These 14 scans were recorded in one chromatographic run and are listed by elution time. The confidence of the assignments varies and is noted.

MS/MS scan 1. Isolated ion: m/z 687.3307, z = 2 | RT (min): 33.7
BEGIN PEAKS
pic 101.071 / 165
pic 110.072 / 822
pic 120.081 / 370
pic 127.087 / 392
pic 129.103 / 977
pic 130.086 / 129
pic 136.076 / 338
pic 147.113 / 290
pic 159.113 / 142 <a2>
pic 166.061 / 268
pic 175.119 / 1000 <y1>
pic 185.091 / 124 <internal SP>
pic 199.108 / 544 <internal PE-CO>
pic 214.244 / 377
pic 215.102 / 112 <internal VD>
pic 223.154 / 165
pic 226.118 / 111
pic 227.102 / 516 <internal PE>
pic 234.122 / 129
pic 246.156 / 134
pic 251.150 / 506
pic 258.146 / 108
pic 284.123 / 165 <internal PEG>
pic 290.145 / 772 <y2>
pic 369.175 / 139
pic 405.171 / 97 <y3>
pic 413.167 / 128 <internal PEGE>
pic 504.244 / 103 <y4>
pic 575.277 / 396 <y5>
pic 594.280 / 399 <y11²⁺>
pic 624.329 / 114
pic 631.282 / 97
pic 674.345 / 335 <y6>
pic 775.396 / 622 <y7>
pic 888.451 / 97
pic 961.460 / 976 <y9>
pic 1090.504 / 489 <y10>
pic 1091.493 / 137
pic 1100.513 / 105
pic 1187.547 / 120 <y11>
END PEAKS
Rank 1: VSPEGETVAVDDR
Confidence: 0.75

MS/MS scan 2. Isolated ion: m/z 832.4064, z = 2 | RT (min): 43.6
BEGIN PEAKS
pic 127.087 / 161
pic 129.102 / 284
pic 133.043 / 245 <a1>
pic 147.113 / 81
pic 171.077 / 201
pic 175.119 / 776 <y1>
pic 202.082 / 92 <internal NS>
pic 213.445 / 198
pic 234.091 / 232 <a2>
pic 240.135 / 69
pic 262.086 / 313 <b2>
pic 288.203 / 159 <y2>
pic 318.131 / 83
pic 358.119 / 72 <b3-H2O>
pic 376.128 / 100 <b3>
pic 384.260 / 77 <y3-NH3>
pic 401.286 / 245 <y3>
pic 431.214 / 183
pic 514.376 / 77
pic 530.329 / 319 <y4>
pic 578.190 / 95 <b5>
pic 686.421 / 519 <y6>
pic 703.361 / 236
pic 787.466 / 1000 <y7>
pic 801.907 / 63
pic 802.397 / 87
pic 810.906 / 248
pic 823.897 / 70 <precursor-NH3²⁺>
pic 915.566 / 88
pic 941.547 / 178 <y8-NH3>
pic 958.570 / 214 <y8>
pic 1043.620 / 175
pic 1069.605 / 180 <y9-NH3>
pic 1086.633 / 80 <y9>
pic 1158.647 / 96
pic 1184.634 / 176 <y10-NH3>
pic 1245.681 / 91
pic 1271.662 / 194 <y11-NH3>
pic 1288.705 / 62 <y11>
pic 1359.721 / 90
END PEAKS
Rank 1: C(cam)TNSDQK(carb)TGVEIIR
Confidence: 0.90

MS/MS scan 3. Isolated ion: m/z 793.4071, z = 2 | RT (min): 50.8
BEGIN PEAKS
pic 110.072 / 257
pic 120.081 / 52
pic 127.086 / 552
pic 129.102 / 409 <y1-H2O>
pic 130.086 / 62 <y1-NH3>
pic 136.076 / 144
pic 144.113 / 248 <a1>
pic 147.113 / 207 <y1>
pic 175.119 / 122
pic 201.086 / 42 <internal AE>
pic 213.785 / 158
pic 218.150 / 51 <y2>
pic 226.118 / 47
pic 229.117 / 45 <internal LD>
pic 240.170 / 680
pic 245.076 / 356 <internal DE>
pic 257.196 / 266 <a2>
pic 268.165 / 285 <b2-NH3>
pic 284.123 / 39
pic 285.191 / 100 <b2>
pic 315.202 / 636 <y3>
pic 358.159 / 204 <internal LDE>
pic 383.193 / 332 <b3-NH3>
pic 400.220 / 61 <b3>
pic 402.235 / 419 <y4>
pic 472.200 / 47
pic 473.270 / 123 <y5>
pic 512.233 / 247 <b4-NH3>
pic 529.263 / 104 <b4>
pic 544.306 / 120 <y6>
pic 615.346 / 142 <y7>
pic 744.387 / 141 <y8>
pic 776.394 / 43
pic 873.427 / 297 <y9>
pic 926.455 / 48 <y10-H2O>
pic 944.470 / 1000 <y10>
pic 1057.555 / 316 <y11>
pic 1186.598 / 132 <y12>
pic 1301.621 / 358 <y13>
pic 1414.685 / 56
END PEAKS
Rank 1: K(carb)LDEIAEEAAASPAK
Confidence: 0.70
Not ruled out: (carb)-KLDEIAEEAAASPAK (0.20)
The peaks do not settle the modification site.

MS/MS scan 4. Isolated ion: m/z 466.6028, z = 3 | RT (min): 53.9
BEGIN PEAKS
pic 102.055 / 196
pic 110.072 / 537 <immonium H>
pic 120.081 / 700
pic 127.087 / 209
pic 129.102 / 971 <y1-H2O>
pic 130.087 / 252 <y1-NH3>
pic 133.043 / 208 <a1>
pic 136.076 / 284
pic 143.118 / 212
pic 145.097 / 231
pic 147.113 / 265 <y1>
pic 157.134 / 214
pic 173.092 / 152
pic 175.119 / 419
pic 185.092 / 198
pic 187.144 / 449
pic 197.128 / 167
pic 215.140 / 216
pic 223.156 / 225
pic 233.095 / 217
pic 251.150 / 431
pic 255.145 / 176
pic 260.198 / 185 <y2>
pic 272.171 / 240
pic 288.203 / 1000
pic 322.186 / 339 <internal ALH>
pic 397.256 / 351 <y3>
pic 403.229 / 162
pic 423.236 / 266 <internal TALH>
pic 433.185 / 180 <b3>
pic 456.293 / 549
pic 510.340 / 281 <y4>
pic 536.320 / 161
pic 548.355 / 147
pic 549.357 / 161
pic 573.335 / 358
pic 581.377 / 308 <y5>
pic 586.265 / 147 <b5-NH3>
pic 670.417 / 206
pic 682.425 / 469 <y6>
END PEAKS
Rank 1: C(cam)K(carb)TLGITALHIK
Confidence: 0.90

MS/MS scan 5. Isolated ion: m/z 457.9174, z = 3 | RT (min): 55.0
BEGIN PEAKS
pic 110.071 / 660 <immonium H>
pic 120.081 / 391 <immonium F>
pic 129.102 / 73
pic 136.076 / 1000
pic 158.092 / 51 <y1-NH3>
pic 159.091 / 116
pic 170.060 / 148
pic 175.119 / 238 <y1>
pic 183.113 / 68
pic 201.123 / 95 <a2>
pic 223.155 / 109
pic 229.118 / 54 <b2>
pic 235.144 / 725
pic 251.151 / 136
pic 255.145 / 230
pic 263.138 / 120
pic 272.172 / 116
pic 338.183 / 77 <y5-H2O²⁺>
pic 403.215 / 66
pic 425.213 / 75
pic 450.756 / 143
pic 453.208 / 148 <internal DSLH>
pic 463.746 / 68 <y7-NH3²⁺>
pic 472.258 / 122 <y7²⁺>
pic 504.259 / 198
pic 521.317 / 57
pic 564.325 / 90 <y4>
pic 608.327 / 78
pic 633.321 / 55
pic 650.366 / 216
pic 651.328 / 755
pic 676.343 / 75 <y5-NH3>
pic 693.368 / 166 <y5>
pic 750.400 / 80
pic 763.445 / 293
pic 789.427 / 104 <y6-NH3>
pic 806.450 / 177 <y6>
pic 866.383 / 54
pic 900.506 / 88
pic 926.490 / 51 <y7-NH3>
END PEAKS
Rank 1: IDSLHLEFAK(carb)R
Confidence: 0.80
Not ruled out: (carb)-IDSLHLEFAKR (0.05)
The peaks do not settle the modification site.

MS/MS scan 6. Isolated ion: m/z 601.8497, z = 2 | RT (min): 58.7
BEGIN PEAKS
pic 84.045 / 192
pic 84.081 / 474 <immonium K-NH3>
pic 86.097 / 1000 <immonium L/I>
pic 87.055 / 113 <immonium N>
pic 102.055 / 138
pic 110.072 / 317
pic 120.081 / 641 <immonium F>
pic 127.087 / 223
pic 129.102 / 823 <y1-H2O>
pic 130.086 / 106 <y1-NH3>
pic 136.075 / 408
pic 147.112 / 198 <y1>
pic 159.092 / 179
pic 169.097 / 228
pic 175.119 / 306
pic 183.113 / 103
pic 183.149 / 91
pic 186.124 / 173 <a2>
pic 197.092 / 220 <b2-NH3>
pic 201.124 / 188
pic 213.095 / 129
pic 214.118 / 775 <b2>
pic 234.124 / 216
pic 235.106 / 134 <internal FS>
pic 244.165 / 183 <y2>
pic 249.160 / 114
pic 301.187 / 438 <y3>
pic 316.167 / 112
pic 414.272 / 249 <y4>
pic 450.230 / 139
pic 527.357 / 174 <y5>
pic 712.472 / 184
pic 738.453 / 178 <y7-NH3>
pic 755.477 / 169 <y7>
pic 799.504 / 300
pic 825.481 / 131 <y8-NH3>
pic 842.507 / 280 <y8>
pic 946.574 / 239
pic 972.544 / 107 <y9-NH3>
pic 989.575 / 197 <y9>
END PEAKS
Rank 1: VNFSGK(carb)LLGPK
Confidence: 0.90

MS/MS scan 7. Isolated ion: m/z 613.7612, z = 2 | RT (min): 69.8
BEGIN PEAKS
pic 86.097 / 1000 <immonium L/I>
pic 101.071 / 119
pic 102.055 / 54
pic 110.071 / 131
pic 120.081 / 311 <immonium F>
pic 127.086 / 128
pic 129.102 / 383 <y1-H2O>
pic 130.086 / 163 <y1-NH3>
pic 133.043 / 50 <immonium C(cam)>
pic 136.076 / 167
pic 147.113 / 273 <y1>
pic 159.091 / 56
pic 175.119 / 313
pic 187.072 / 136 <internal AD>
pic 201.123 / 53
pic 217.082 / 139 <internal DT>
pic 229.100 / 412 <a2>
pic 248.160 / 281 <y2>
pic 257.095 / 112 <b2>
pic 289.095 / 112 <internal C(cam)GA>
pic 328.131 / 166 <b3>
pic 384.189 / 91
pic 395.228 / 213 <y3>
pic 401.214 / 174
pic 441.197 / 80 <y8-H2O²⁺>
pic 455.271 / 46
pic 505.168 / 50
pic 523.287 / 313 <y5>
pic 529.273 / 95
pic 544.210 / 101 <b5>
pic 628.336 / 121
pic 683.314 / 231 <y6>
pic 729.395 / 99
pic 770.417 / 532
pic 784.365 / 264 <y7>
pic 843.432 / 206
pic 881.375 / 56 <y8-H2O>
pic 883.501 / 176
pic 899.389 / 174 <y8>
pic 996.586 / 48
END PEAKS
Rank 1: C(pyrocam)LADTC(cam)GAFTK
Confidence: 0.75

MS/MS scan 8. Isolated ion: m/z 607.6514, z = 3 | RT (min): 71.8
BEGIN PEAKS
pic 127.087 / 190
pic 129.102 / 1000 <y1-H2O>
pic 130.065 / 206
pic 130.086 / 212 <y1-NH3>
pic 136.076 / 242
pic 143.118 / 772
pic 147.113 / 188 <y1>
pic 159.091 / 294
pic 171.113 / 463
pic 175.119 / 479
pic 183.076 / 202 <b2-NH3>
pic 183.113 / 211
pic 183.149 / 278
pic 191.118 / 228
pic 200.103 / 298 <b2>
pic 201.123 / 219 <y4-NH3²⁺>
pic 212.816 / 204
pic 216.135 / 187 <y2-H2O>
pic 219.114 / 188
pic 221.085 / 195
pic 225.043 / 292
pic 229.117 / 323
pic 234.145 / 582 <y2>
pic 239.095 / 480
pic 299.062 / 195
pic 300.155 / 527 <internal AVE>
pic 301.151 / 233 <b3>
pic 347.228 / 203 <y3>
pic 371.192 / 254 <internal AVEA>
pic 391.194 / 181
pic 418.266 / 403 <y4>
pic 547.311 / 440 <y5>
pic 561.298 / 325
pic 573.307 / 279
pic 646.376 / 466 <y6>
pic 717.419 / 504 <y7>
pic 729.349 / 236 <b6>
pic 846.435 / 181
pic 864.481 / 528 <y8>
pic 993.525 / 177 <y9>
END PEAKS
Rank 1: AQTK(carb)EQVEFAVEAISK
Confidence: 0.90

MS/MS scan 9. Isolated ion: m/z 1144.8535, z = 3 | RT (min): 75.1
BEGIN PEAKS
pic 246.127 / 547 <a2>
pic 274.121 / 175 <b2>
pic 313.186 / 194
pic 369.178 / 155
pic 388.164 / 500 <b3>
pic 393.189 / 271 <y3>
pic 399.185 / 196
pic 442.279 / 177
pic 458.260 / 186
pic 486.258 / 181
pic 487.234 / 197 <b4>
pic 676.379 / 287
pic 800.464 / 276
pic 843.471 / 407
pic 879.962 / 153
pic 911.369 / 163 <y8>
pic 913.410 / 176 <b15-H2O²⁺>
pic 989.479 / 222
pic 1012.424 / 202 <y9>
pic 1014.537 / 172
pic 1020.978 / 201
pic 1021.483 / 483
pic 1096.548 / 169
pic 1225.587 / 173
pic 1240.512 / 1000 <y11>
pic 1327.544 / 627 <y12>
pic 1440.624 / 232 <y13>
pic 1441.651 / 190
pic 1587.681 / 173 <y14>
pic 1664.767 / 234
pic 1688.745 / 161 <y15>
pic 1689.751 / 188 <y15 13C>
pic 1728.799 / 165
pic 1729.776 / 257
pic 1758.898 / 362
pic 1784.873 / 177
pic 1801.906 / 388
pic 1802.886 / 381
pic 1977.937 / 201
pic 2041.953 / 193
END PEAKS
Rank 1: C(cam)INVYC(cam)QFNHGHVLTFLSPMTSGC(cam)VDMSR picked at isotope +2
Confidence: 0.85

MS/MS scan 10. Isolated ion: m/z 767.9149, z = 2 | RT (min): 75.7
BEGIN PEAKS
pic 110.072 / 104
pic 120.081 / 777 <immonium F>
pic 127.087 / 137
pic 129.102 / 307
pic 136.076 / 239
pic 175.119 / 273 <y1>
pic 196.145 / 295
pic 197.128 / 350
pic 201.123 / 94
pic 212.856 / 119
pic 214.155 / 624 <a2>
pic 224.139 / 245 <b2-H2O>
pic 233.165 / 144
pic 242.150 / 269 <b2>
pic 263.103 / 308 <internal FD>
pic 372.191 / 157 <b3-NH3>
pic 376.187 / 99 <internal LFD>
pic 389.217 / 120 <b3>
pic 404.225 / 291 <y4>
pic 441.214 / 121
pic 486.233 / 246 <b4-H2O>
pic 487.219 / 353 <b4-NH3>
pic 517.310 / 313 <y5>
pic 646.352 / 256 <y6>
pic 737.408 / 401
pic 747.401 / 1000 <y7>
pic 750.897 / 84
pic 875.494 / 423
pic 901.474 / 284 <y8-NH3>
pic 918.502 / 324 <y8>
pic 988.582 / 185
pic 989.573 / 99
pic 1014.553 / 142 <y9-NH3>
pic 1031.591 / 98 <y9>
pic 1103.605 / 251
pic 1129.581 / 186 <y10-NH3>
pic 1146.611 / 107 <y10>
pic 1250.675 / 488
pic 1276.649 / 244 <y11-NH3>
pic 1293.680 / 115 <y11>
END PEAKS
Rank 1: QLFDLK(carb)TELGTAR
Confidence: 0.90

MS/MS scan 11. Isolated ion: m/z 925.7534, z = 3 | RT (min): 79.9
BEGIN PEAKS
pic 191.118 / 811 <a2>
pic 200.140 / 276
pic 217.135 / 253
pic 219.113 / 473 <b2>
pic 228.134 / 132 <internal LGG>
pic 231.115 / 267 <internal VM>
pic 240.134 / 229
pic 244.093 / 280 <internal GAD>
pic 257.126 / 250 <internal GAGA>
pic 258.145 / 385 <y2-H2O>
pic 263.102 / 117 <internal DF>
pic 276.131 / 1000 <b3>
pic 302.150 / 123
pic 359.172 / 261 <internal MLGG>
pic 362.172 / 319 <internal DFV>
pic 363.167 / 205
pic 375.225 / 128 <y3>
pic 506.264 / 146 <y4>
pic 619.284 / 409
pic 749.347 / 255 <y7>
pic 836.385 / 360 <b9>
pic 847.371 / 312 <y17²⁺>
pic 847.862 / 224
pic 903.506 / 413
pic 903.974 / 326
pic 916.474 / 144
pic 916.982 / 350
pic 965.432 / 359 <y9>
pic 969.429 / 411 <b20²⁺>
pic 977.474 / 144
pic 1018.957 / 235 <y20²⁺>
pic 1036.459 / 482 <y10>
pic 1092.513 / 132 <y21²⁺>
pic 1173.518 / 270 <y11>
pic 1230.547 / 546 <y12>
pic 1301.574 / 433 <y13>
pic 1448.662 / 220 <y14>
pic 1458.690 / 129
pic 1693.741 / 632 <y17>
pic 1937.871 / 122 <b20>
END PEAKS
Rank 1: AFGAGADFVMLGGMFAGHAESGGEMVEK picked at isotope +2
Confidence: 0.99

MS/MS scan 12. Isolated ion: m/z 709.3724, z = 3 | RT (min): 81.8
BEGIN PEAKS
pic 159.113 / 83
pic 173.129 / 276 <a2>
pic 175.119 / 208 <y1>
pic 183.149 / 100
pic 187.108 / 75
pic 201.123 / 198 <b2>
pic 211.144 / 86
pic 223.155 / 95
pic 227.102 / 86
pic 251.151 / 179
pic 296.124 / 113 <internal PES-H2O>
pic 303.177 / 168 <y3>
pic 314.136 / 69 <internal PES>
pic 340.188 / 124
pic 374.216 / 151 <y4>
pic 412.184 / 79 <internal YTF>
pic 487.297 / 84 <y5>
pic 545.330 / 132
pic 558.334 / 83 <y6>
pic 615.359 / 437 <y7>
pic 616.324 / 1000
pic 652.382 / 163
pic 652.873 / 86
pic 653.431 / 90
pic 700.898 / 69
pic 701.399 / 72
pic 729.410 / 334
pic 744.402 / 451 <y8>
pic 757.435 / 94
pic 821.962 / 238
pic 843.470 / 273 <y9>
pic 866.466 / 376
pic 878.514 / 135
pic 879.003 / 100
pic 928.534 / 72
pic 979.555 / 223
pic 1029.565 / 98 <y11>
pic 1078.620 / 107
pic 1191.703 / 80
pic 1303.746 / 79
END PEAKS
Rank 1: TVYTFVGTPESVVEGALAGAR picked at isotope +2
Confidence: 0.99

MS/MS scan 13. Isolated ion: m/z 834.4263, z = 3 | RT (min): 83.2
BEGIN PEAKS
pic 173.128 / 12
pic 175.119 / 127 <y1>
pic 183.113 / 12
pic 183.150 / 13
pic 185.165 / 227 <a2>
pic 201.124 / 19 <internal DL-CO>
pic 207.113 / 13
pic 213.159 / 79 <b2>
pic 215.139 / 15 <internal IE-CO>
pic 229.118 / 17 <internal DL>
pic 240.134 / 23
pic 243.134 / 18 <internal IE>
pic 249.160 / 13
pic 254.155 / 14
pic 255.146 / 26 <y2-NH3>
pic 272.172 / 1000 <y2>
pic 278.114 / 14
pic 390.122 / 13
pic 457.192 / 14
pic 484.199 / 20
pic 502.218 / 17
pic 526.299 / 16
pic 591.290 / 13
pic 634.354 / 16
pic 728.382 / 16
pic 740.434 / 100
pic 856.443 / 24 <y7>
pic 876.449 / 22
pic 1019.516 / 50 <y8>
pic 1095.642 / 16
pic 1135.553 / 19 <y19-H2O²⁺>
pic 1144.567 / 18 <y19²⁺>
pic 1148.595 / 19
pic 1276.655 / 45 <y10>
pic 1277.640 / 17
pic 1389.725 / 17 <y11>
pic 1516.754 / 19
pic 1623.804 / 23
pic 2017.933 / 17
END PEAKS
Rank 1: VLGTDDLYAYIEKYQIDLDPR picked at isotope +1
Confidence: 0.90

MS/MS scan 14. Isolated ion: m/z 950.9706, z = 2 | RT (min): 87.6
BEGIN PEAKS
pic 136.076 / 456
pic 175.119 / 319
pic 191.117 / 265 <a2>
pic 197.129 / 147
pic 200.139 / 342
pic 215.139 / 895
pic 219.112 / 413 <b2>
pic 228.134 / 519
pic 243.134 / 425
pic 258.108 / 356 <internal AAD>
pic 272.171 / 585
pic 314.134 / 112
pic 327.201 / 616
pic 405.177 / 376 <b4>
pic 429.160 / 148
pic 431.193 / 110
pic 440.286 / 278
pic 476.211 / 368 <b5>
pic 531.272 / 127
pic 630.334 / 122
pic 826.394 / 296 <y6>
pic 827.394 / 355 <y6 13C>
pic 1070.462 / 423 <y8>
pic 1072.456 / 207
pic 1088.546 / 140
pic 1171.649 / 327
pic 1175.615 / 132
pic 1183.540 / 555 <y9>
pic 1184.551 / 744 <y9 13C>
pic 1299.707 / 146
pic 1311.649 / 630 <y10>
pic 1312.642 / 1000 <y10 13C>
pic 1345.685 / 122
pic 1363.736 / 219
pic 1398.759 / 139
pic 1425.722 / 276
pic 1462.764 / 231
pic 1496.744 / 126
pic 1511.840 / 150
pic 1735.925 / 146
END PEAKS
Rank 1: FAADAIKLEDMLREMF picked at isotope +1
Confidence: 0.90

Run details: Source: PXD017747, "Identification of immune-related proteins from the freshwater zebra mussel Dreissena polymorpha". Organism(s): Dreissena polymorpha. The digesting enzyme was trypsin. Mass spectrometer used: Q Exactive HF.